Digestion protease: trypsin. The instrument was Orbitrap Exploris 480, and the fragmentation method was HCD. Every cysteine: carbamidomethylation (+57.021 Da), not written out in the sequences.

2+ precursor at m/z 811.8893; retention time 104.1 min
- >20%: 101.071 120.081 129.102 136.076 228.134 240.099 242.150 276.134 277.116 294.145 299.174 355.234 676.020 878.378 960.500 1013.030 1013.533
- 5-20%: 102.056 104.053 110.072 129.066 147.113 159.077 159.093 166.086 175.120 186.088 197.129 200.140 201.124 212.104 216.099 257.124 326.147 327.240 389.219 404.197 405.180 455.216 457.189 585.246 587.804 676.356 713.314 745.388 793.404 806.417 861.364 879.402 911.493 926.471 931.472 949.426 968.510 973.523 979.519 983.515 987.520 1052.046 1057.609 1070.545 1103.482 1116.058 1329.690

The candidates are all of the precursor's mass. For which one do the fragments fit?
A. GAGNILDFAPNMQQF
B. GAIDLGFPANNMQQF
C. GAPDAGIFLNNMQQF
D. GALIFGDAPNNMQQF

D, peptide GALIFGDAPNNMQQF. b and y ions matched in the spectrum: 5 for A, 6 for B, 4 for C and 8 for D.

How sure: 0.99
Assigned peaks: b3 at 242.150; immonium F at 120.081; y2-H2O at 276.134; a2 at 101.071; y7 at 878.378; y2-NH3 at 277.116; b4 at 355.234; y2 at 294.145; b2 at 129.066; y1 at 166.086; internal PNNMQ at 585.246; y7-NH3 at 861.364; a4 at 327.240; internal PNNM at 457.189; internal PNN at 326.147; b8 at 745.388; immonium M at 104.053; y8 at 949.426; y3-NH3 at 405.180